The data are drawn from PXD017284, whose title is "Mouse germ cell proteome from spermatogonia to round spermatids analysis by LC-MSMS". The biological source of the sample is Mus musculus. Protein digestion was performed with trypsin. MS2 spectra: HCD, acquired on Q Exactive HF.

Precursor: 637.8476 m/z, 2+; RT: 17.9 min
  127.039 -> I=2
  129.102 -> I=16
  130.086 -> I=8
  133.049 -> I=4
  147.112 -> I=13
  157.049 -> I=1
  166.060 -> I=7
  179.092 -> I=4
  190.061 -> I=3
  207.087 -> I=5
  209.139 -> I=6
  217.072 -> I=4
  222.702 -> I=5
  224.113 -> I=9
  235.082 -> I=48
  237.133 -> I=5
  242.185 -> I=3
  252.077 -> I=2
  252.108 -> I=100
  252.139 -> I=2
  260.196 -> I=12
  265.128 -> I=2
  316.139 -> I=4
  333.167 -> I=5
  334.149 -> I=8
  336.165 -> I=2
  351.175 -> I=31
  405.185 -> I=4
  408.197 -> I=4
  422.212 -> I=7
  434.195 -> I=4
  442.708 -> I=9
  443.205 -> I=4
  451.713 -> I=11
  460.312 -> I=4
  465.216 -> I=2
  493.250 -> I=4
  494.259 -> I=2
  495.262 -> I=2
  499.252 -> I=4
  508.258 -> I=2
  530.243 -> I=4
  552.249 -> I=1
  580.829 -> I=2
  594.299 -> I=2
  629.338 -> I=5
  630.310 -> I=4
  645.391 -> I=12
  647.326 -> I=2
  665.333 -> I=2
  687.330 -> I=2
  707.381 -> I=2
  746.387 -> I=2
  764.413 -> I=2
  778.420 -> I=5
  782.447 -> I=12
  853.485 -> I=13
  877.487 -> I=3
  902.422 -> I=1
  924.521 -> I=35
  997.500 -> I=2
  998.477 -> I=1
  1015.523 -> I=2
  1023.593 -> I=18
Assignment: NHVAAHGQSLLK
Confidence in the match: 0.99
Chemical formula: C55H91N19O16; Calculated monoisotopic mass: 1273.6891 Da; Precursor mass error: -6.6 ppm; Cleavages seen: 11 of 11; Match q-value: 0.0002; Organism: Mus musculus; Precursor neutral mass: 1273.681 Da; Residues the ladder does not order: none
Ion assignments: 147.11 [y1], 260.20 [y2], 460.31 [y4], 645.39 [y6], 782.45 [y7], 853.49 [y8], 924.52 [y9], 1023.59 [y10], 580.83 [y11++], 252.11 [b2], 351.18 [b3], 422.21 [b4], 493.25 [b5], 630.31 [b6], 687.33 [b7], 408.20 [b8++], 902.42 [b9], 451.71 [b9++], 508.26 [b10++], 129.10 [y1-H2O], 130.09 [y1-NH3], 242.19 [y2-H2O], 235.08 [b2-NH3], 333.17 [b3-H2O], 334.15 [b3-NH3], 405.19 [b4-NH3], 442.71 [b9-H2O++], 443.21 [b9-NH3++], 997.50 [b10-H2O], 998.48 [b10-NH3], 499.25 [b10-H2O++], 224.11 [a2], 629.34 [p-NH3++], 209.14 [int HV-CO], 237.13 [int HV]